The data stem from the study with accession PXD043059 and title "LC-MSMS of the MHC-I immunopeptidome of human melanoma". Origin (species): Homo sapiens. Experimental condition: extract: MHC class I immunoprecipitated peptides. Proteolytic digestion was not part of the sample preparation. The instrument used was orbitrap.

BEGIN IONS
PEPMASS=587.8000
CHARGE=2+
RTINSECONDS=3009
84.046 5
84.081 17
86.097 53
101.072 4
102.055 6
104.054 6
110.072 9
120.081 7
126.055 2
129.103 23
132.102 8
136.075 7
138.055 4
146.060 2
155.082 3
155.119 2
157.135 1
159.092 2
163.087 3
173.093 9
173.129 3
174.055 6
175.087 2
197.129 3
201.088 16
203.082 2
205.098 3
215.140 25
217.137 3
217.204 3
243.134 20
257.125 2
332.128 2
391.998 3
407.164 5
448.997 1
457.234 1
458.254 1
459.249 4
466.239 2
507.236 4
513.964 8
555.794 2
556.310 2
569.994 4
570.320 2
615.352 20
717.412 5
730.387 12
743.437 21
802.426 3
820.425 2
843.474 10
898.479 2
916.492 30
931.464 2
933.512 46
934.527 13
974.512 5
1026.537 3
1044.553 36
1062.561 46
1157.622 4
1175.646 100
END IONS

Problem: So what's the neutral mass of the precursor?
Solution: 1173.585 Da, found by subtracting 1.00728 from the m/z and multiplying the difference by 2.

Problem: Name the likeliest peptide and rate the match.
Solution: {"AEMLDQRQAI": "98%"}

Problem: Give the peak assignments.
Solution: y1 (132.10), y6 (730.39), y7 (843.47), y8 (974.51), b2 (201.09), b3 (332.13), a2 (173.09), Imm-E-H2O (84.05), Imm-L/I (86.10), Imm-Q (101.07), Imm-E (102.06), Imm-M (104.05)

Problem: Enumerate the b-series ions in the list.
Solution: b2 and b3.